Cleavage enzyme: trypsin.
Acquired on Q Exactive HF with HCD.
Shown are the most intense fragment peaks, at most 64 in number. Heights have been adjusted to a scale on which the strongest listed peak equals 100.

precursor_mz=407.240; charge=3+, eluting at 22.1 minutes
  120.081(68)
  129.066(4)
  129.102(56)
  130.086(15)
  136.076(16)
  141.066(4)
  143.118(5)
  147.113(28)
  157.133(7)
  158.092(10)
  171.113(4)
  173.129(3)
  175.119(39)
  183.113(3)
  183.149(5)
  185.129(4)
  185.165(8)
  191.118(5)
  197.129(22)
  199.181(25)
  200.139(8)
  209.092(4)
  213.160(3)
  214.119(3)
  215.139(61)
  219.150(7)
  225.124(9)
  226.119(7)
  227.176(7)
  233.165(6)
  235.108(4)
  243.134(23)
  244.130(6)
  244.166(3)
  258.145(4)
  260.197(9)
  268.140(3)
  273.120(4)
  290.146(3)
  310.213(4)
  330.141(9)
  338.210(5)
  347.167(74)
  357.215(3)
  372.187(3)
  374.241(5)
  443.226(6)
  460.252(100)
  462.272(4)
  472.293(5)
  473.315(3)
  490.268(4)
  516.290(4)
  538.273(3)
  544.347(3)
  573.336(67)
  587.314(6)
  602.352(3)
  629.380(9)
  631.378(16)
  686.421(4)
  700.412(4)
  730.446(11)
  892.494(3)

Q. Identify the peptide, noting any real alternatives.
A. VFDKVSAVNIK, 99%

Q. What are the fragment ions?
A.
147.113,y1+ +K
260.197,y2+ +I
374.241,y3+ +N
544.347,y5+ +AV
631.378,y6+ +S
730.446,y7+ +V
490.268,b4+
129.102,y1-H2O+
130.086,y1-NH3+
357.215,y3-NH3+
219.150,a2+
462.272,a4+
120.081,immonium F

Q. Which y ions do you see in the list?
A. y1, y2, y3, y5, y6 and y7.